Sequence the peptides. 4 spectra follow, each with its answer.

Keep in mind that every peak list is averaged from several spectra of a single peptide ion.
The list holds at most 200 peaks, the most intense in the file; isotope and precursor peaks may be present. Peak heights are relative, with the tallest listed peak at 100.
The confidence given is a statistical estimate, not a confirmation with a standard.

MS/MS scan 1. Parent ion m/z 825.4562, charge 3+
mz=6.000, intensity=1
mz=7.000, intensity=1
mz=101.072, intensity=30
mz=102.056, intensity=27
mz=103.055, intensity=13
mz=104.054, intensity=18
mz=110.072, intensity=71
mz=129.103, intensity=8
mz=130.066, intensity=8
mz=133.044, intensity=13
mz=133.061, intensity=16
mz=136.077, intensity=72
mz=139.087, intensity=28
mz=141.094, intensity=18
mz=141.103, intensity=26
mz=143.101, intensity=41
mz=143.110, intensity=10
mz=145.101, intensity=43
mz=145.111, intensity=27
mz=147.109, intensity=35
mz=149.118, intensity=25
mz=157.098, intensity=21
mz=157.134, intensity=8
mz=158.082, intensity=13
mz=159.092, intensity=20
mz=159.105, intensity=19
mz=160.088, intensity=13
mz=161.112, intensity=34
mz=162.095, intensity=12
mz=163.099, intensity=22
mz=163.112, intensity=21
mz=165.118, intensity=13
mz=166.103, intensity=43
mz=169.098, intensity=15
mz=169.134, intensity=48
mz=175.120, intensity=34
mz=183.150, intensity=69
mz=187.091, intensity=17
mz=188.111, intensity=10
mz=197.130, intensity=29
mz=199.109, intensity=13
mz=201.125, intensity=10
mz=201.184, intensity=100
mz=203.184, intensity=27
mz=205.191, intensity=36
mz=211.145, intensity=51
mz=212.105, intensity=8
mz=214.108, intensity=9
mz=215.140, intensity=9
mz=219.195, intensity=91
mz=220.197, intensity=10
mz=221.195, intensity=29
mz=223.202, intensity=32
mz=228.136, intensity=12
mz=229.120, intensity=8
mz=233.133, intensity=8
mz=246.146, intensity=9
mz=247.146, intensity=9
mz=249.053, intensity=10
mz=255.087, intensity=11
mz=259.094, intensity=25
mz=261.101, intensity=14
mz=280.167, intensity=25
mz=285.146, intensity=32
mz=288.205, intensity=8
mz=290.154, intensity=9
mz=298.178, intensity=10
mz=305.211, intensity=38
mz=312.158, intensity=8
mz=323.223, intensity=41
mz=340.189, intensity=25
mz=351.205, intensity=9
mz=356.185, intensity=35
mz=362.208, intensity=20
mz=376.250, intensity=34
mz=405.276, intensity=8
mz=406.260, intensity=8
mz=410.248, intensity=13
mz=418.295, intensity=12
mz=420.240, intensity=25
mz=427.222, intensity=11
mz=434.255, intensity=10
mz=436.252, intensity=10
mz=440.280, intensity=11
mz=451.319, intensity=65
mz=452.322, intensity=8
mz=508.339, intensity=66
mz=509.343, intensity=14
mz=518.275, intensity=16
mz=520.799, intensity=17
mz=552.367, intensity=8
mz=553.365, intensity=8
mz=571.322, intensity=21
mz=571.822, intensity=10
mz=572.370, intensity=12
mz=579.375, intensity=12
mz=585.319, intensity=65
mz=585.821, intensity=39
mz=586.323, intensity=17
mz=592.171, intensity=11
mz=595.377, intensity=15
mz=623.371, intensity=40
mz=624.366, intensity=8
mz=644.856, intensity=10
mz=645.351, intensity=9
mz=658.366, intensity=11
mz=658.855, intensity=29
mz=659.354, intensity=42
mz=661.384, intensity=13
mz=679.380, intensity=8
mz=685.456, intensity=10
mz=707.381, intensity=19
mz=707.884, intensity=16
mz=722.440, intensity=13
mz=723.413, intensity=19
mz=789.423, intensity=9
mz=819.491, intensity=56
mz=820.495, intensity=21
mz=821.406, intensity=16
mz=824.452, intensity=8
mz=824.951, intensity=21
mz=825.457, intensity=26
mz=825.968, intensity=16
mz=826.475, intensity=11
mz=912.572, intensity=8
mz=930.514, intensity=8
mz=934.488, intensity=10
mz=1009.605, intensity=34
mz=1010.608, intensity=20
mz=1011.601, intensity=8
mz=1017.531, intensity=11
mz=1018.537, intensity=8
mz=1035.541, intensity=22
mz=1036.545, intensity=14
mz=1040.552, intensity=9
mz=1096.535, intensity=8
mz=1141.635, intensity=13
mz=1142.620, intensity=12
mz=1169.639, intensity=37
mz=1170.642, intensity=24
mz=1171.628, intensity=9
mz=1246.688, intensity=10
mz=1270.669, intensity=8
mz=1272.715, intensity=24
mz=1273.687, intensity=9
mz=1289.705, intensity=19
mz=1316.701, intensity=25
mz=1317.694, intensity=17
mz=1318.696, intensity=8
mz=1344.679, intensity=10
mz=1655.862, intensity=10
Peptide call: (+304.21)-RFDFLGEFPLEPVN(+0.98)GK(+304.21)
Reliability: firm, 99%
Explained peaks:
m/z 102.056: Imm-E
m/z 305.211: intact tag
m/z 312.158: int PVN(+0.98)
m/z 340.189: int PLE
m/z 362.208: b3++
m/z 410.248: y5++
m/z 451.319: y1
m/z 452.322: y1 isotope
m/z 508.339: y2
m/z 509.343: y2 isotope
m/z 520.799: b6++
m/z 571.322: y8-NH3++
m/z 571.822: y8-NH3++ isotope
m/z 585.319: b7++
m/z 585.821: b7++ isotope
m/z 586.323: b7++ 2nd isotope
m/z 623.371: y3
m/z 624.366: y3 isotope
m/z 644.856: y9-NH3++
m/z 645.351: y9-NH3++ isotope
m/z 658.855: b8++
m/z 659.354: b8++ isotope
m/z 707.381: b9++
m/z 707.884: b9++ isotope
m/z 722.440: y4
m/z 723.413: b3
m/z 819.491: y5
m/z 820.495: y5 isotope
m/z 825.457: precursor+++
m/z 930.514: y6-H2O
m/z 1141.635: y8-NH3
m/z 1142.620: y8-NH3 isotope
m/z 1169.639: b7
m/z 1170.642: b7 isotope
m/z 1171.628: b7 2nd isotope
m/z 1316.701: b8
m/z 1317.694: b8 isotope
m/z 1318.696: b8 2nd isotope

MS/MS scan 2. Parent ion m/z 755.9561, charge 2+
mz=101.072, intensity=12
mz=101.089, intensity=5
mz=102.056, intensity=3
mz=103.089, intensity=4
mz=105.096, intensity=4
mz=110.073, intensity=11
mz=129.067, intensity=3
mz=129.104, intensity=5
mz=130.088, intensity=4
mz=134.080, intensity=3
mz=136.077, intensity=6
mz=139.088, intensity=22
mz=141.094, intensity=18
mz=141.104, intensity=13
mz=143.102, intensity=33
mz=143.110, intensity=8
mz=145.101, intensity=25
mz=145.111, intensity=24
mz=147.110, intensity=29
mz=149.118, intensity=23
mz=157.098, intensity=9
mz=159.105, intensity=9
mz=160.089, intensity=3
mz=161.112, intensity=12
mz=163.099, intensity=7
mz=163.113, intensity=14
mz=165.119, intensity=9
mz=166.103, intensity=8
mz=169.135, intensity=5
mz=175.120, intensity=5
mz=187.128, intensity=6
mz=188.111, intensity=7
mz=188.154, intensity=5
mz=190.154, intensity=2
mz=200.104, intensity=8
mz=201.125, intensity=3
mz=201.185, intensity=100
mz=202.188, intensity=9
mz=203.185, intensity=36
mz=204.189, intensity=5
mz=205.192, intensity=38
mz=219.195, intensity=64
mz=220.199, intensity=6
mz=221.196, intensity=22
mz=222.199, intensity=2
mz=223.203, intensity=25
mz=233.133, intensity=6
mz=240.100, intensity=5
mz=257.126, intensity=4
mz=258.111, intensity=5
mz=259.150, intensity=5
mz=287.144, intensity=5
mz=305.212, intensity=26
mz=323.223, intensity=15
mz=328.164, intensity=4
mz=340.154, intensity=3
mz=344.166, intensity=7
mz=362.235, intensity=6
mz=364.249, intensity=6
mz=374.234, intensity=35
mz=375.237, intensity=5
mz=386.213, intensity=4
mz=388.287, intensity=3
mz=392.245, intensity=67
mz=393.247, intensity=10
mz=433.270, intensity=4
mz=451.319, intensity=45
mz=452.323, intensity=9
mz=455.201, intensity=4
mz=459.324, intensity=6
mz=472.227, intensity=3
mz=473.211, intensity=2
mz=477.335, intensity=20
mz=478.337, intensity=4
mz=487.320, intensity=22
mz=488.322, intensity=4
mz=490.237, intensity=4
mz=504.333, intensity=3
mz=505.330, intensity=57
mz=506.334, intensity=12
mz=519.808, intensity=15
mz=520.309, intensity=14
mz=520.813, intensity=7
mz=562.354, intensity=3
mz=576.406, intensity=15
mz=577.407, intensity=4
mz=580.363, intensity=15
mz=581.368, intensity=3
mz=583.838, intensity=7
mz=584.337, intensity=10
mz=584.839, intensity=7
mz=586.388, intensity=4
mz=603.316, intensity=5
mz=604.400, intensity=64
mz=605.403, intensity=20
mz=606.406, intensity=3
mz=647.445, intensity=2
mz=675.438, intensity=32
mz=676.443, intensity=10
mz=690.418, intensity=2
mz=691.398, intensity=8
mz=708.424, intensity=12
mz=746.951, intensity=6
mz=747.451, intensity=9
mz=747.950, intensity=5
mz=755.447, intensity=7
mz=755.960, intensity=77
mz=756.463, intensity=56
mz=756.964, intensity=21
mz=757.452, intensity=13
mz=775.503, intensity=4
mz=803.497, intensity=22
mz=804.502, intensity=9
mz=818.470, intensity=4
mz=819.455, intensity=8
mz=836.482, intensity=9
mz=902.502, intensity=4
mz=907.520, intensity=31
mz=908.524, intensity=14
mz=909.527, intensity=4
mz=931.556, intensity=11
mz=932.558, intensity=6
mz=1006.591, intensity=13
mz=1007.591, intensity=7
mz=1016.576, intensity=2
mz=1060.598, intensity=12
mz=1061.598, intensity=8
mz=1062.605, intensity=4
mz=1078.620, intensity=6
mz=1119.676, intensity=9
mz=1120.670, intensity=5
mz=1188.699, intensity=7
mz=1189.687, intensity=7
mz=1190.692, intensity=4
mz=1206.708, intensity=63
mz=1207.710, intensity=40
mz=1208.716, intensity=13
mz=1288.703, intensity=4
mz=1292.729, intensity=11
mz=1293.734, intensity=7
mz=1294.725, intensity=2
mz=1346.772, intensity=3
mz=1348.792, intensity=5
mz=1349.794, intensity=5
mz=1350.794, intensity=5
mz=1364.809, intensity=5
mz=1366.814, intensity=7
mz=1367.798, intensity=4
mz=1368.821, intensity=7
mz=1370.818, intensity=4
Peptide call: (+304.21)-SLVAQQEK(+304.21)
Reliability: firm, 99%
Explained peaks:
m/z 101.072: Imm-Q
m/z 102.056: Imm-E
m/z 305.212: intact tag
m/z 328.164: int AQQ
m/z 364.249: a1
m/z 392.245: b1
m/z 393.247: b1 isotope
m/z 451.319: y1
m/z 452.323: y1 isotope
m/z 477.335: a2
m/z 478.337: a2 isotope
m/z 487.320: b2-H2O
m/z 488.322: b2-H2O isotope
m/z 505.330: b2
m/z 506.334: b2 isotope
m/z 562.354: y2-H2O
m/z 576.406: a3
m/z 577.407: a3 isotope
m/z 580.363: y2
m/z 581.368: y2 isotope
m/z 586.388: b3-H2O
m/z 604.400: b3
m/z 605.403: b3 isotope
m/z 606.406: b3 2nd isotope
m/z 647.445: a4
m/z 675.438: b4
m/z 676.443: b4 isotope
m/z 690.418: y3-H2O
m/z 691.398: y3-NH3
m/z 708.424: y3
m/z 746.951: precursor-H2O++
m/z 747.451: precursor-NH3++
m/z 747.950: precursor-NH3++ isotope
m/z 755.960: precursor++
m/z 756.463: precursor++ isotope
m/z 756.964: precursor++ 2nd isotope
m/z 775.503: a5
m/z 803.497: b5
m/z 804.502: b5 isotope
m/z 818.470: y4-H2O
m/z 819.455: y4-NH3
m/z 836.482: y4
m/z 907.520: y5
m/z 908.524: y5 isotope
m/z 909.527: y5 2nd isotope
m/z 931.556: b6
m/z 932.558: b6 isotope
m/z 1006.591: y6
m/z 1007.591: y6 isotope
m/z 1060.598: b7
m/z 1061.598: b7 isotope
m/z 1062.605: b7 2nd isotope
m/z 1119.676: y7
m/z 1120.670: y7 isotope

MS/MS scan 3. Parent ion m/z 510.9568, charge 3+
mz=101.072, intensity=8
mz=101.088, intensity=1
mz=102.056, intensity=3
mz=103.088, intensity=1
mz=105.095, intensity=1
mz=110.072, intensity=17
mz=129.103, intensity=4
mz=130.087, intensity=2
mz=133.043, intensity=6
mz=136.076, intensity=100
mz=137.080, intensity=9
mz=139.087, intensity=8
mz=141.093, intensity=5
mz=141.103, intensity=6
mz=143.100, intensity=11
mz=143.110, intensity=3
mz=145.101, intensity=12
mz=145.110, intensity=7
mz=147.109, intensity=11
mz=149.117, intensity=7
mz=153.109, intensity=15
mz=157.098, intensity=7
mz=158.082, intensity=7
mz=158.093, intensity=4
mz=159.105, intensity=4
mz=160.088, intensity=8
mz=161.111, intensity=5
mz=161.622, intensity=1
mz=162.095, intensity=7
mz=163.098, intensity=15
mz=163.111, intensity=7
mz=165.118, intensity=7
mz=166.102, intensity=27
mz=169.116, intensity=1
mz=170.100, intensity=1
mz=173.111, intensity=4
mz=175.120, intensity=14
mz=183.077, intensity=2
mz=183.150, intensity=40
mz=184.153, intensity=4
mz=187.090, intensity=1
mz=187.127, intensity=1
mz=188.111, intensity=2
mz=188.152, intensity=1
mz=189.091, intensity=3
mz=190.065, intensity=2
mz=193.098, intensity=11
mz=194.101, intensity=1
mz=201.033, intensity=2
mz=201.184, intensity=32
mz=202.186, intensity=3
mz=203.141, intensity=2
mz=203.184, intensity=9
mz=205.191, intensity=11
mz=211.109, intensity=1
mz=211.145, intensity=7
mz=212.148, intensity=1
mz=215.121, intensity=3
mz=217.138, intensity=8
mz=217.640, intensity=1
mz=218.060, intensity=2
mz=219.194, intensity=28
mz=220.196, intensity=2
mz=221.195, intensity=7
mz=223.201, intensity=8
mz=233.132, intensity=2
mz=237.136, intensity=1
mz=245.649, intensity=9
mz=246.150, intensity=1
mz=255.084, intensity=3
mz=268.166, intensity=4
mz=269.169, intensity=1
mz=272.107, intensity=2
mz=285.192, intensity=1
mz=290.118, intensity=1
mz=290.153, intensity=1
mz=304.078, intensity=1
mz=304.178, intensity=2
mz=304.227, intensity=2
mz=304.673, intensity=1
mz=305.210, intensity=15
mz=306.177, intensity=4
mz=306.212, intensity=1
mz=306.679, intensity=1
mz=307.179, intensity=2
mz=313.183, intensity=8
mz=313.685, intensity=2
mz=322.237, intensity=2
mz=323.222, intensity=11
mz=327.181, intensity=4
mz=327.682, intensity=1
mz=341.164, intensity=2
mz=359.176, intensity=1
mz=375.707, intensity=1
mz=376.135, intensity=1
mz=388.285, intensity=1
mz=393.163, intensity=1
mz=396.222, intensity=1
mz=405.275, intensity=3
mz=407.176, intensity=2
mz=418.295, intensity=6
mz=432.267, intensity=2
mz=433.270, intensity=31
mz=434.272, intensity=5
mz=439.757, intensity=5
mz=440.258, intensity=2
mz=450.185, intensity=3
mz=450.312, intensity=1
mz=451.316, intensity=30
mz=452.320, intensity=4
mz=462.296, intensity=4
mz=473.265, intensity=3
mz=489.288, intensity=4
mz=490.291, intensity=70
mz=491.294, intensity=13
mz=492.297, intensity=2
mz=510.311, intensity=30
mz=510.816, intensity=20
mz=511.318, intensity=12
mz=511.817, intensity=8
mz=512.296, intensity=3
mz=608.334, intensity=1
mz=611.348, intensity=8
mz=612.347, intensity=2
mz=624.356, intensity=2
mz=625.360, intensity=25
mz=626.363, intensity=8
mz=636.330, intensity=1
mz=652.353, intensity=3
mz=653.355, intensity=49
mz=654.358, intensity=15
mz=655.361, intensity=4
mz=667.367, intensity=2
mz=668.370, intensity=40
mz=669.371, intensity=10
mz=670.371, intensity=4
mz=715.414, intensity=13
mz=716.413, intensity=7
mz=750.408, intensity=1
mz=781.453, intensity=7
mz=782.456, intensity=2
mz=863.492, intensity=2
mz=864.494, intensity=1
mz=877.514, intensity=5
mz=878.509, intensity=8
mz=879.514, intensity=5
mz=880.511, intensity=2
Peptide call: (+304.21)-QGYPIGC(+57.02)K(+304.21)
Reliability: firm, 99%
Explained peaks:
m/z 101.072: Imm-Q
m/z 133.043: Imm-C(cam)
m/z 136.076: Imm-Y
m/z 137.080: Imm-Y isotope
m/z 183.150: int PI-CO
m/z 184.153: int PI-CO isotope
m/z 190.065: int GC(+57.02)-CO
m/z 211.145: int PI
m/z 212.148: int PI isotope
m/z 218.060: int GC(+57.02)
m/z 268.166: int PIG
m/z 269.169: int PIG isotope
m/z 305.210: intact tag
m/z 306.177: y2++
m/z 306.212: intact tag isotope
m/z 306.679: y2++ isotope
m/z 405.275: a1
m/z 433.270: b1
m/z 434.272: b1 isotope
m/z 439.757: y5++
m/z 440.258: y5++ isotope
m/z 451.316: y1
m/z 452.320: y1 isotope
m/z 462.296: a2
m/z 473.265: b2-NH3
m/z 490.291: b2
m/z 491.294: b2 isotope
m/z 492.297: b2 2nd isotope
m/z 611.348: y2
m/z 612.347: y2 isotope
m/z 625.360: a3
m/z 626.363: a3 isotope
m/z 636.330: b3-NH3
m/z 653.355: b3
m/z 654.358: b3 isotope
m/z 655.361: b3 2nd isotope
m/z 668.370: y3
m/z 669.371: y3 isotope
m/z 670.371: y3 2nd isotope
m/z 750.408: b4
m/z 781.453: y4
m/z 782.456: y4 isotope
m/z 863.492: b5
m/z 864.494: b5 isotope
m/z 878.509: y5
m/z 879.514: y5 isotope
m/z 880.511: y5 2nd isotope

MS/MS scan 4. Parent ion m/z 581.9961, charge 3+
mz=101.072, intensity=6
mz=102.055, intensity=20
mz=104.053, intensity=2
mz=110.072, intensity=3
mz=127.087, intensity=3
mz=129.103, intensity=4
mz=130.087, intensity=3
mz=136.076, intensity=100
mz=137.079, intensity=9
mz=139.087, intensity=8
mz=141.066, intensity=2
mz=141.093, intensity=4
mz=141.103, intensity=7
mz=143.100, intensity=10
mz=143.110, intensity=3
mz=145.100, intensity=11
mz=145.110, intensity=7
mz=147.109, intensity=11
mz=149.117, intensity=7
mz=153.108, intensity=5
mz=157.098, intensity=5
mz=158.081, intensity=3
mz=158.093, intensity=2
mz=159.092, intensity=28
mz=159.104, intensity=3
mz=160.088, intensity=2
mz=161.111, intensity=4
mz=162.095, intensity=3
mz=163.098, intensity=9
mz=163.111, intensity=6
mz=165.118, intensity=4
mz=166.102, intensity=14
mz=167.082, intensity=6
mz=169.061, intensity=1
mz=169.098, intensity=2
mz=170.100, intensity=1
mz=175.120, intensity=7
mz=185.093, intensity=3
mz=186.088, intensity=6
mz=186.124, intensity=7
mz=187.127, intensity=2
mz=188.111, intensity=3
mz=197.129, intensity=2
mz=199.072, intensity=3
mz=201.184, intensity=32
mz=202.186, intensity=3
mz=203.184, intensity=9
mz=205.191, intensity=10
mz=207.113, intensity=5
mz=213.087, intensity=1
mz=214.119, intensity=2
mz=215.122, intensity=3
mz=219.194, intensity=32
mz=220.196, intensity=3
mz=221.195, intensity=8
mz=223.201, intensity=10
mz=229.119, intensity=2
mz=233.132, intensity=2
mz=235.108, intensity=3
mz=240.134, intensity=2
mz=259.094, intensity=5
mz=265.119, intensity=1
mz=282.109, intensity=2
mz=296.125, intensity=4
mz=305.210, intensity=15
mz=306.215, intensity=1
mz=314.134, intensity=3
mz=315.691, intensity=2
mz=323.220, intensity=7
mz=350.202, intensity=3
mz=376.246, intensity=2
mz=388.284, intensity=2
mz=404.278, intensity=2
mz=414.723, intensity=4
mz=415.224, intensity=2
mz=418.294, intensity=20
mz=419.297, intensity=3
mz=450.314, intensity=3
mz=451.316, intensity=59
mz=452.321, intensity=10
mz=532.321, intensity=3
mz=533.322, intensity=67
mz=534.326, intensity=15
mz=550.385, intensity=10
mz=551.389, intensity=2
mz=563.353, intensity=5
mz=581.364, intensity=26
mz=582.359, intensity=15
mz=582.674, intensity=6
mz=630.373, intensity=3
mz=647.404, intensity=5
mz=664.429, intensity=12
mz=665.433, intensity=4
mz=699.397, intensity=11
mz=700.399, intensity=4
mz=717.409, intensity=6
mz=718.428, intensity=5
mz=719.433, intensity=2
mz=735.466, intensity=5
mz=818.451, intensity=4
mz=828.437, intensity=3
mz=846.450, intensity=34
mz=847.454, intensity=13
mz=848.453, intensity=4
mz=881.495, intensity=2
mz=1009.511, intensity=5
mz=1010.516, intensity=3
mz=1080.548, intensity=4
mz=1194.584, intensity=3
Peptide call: (+304.21)-LDPSEYANVK(+304.21)
Reliability: firm, 99%
Explained peaks:
m/z 102.055: Imm-E
m/z 136.076: Imm-Y
m/z 137.079: Imm-Y isotope
m/z 157.098: int PS-CO
m/z 158.093: int AN-CO
m/z 167.082: int PS-H2O
m/z 185.093: int PS
m/z 186.088: int AN
m/z 186.124: int NV-CO
m/z 187.127: int NV-CO isotope
m/z 207.113: int YA-CO
m/z 213.087: int DP
m/z 214.119: int NV
m/z 235.108: int YA
m/z 296.125: int PSE-H2O
m/z 305.210: intact tag
m/z 306.215: intact tag isotope
m/z 314.134: int PSE
m/z 418.294: b1
m/z 419.297: b1 isotope
m/z 451.316: y1
m/z 452.321: y1 isotope
m/z 533.322: b2
m/z 534.326: b2 isotope
m/z 550.385: y2
m/z 551.389: y2 isotope
m/z 630.373: b3
m/z 647.404: y3-NH3
m/z 664.429: y3
m/z 665.433: y3 isotope
m/z 699.397: b4-H2O
m/z 700.399: b4-H2O isotope
m/z 717.409: b4
m/z 735.466: y4
m/z 818.451: a5
m/z 828.437: b5-H2O
m/z 846.450: b5
m/z 847.454: b5 isotope
m/z 848.453: b5 2nd isotope
m/z 881.495: y5-NH3
m/z 1009.511: b6
m/z 1010.516: b6 isotope
m/z 1080.548: b7
m/z 1194.584: b8

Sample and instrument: Sample species: Escherichia coli. Precursor fragmentation: HCD.